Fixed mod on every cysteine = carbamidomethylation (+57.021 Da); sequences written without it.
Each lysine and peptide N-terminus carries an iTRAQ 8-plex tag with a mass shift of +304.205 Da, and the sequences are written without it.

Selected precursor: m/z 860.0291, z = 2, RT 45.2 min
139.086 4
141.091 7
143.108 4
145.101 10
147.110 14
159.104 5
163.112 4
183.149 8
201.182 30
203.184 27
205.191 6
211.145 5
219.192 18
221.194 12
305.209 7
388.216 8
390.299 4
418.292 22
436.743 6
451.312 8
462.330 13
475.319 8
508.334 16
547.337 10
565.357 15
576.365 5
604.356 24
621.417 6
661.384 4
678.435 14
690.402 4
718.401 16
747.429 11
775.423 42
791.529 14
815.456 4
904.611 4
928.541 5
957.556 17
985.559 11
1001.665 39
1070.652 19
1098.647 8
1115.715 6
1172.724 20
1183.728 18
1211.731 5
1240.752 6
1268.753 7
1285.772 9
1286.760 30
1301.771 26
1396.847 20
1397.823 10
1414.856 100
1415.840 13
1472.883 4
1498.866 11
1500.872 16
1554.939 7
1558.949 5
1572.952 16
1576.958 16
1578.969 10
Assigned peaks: -
Potential peptides: none found
Measured neutral mass: 1718.044 Da

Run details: The sample was obtained from Capra hircus. Recorded for this sample: strain: Anhui white goat; material: ovary; itraq mix: prepubertal and pubertal ovaries. The peptides result from digestion with trypsin. The data come from Q Exactive HF.